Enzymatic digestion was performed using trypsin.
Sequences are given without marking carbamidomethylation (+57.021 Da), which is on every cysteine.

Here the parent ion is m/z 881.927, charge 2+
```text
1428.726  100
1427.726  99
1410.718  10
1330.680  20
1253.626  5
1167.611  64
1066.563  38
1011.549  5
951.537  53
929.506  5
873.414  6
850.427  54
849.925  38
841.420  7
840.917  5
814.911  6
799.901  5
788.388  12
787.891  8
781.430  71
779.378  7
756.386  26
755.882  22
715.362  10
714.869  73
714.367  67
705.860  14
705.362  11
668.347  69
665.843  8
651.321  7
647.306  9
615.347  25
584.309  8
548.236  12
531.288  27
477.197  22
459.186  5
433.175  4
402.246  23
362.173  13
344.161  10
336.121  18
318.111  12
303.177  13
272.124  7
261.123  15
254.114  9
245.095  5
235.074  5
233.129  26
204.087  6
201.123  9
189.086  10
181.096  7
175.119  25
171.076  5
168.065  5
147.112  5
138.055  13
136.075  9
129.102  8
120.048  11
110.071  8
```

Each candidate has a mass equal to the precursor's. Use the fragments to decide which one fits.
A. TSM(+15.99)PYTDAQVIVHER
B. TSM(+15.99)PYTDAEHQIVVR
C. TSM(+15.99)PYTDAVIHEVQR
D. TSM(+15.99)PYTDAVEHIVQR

TSM(+15.99)PYTDAVIHEVQR (C).

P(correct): 99%
Peak annotations:
- 175.119: y1
- 303.177: y2
- 402.246: y3
- 531.288: y4
- 668.347: y5
- 781.430: y6
- 951.537: y8
- 1066.563: y9
- 1167.611: y10
- 584.309: y10^2+
- 1330.680: y11
- 665.843: y11^2+
- 1427.726: y12
- 714.367: y12^2+
- 787.891: y13^2+
- 189.086: b2
- 336.121: b3
- 433.175: b4
- 651.321: y5-NH3
- 705.362: y12-H2O^2+
- 705.860: y12-NH3^2+
- 755.882: y13-CH4SO^2+
- 779.378: y13-NH3^2+
- 171.076: b2-H2O
- 272.124: b3-CH4SO
- 318.111: b3-H2O
- 849.925: parent-CH4SO^2+
- 873.414: parent-NH3^2+
- 233.129: int. PY-CO
- 235.074: int. SM(+15.99)
- 245.095: int. M(+15.99)P
- 261.123: int. PY
- 344.161: int. PYT-H2O
- 362.173: int. PYT
- 477.197: int. PYTD
- 548.236: int. PYTDA
- 647.306: int. PYTDAV
- 110.071: imm H
- 136.075: imm Y
- 714.869: y12^2+ isotope
- 756.386: y13-CH4SO^2+ isotope
- 788.388: y13^2+ isotope
- 850.427: parent-CH4SO^2+ isotope
- 1428.726: y12 isotope